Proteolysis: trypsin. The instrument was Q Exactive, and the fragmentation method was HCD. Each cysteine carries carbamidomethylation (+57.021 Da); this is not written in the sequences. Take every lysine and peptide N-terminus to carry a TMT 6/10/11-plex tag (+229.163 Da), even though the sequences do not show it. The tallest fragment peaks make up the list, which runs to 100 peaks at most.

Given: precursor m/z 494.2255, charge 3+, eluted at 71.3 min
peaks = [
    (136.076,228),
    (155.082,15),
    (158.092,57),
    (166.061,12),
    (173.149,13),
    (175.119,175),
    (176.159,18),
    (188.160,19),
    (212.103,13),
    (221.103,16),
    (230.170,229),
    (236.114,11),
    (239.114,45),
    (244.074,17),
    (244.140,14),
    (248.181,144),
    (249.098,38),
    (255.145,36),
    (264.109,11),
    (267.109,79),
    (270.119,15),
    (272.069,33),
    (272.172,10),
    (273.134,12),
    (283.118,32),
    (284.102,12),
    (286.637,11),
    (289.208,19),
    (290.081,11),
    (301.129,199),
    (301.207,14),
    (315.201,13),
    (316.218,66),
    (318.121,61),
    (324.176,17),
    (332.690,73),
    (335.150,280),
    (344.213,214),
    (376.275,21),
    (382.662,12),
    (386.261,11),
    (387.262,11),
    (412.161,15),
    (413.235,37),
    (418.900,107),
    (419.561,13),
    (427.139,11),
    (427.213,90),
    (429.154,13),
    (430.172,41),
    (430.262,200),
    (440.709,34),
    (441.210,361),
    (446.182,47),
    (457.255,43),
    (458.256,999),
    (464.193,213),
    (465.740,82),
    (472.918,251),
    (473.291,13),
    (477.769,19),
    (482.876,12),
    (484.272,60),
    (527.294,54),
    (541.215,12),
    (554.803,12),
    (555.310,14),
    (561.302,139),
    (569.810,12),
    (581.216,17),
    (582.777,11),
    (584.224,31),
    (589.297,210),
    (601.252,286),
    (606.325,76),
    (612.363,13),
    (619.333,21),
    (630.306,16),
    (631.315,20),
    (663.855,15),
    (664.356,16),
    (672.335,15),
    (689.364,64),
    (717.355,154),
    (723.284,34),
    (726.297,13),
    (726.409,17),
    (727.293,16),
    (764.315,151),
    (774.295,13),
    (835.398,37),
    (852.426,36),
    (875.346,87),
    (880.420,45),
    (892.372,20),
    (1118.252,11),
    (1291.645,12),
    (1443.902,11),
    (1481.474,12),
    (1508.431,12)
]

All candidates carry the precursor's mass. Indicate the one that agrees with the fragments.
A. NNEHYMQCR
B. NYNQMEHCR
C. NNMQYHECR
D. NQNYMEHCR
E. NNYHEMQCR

Answer: C
b and y ions with a match: 4 for A, 6 for B, 13 for C, 6 for D and 5 for E.

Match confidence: very high
Explained peaks:
ion	m/z
y1 +R	175.119
y2 +C	335.150
y3 +E	464.193
y4 +H	601.252
y4 2+	301.129
y5 +Y	764.315
y5 2+	382.662
y6 +Q	892.372
b1 +N	344.213
b2 +N	458.256
b3 +M	589.297
b4 +Q	717.355
b5 +Y	880.420
y1-NH3	158.092
y2-NH3	318.121
y3-H2O	446.182
y4-NH3	584.224
y6-NH3	875.346
a1	316.218
a2	430.262
a3	561.302
a4	689.364
a5	852.426
HE-CO internal	239.114
HE-H2O internal	249.098
HE internal	267.109
EC-H2O internal	272.069
EC internal	290.081
YHE-H2O internal	412.161
HEC internal	427.139
YHE internal	430.172
imm. Y	136.076
cleaved tag	230.170